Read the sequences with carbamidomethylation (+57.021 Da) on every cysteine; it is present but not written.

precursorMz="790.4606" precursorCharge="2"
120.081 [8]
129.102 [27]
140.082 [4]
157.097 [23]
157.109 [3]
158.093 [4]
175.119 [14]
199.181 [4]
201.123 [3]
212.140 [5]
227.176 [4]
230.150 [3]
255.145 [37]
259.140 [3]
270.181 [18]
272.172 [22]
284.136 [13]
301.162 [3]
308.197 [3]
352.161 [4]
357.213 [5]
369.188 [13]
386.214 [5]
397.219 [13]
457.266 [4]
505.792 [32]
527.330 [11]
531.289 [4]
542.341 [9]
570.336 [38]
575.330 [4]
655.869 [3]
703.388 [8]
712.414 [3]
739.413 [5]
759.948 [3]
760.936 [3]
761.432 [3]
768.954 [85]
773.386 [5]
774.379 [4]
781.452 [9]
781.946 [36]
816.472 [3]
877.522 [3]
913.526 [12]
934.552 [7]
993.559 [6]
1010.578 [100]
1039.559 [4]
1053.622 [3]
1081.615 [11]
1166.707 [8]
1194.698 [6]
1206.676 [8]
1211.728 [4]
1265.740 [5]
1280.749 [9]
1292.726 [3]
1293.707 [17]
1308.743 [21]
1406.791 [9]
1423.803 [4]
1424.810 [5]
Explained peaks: y1 175.119, y2 272.172, y3 386.214, y6 703.388, y7 816.472, y8 913.526, y8(2+) 457.266, y9 1010.578, y9(2+) 505.792, y12(2+) 655.869, y13(2+) 712.414, b1 157.097, b2 270.181, b3 357.213, b5 570.336, b8 877.522, b9 934.552, b10 1081.615, b11 1194.698, b12 1308.743, y1-H2O 157.109, y1-NH3 158.093, y2-NH3 255.145, y3-NH3 369.188, y9-NH3 993.559, y10-NH3(2+) 575.330, y11-NH3 1206.676, y12-H2O 1292.726, y12-NH3 1293.707, y13-NH3 1406.791, a1 129.102, a5 542.341, a10 1053.622, a11 1166.707, a12 1280.749, precursor-H2O(2+) 781.452, precursor-NH3(2+) 781.946, int. LS 201.123, int. SGR 301.162, int. PPL 308.197, immonium F 120.081
What it could be: {"[+43.0058]-ILSGRPPLGFLNPR": "99%"}
Monoisotopic mass: 1578.8994 Da
Precursor mass error: +4.6 ppm
Bonds covered: 12 of 13
Protein's organism: Homo sapiens
Residues the ladder does not order: G4-R5

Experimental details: The specimen is from Homo sapiens. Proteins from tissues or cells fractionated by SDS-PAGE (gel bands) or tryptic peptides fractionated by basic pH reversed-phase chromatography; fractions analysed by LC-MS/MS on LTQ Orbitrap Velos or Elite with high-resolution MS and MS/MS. Recorded for this sample: clinical group: histologically normal; time: adult; material: natural killer cells; extract: basic reversed-phase peptide fractionation; method: basic reversed-phase fractionation, LTQ Orbitrap Elite; fraction: 16. Digested with trypsin. For these spectra the fragmentation method was HCD.